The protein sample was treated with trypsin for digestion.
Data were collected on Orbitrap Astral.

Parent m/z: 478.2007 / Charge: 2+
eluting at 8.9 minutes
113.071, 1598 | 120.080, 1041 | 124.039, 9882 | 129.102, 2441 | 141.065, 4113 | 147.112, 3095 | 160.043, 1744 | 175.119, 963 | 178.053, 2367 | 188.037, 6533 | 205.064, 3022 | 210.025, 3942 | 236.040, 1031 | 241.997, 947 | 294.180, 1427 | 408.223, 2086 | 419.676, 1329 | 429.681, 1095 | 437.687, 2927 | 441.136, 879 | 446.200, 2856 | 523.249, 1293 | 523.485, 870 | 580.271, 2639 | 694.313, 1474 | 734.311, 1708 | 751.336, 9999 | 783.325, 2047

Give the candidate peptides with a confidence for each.
GM[Oxidation]GNGDNFK
Estimated probability: 0.99
Could also be: none close

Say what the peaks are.
147.112  y1
294.180  y2
408.223  y3
523.249  y4
580.271  y5
694.313  y6
751.336  y7
205.064  b2
129.102  y1-H2O
734.311  y7-NH3
141.065  b2-CH4SO
446.200  precursor-CH4SO++
120.080  immonium F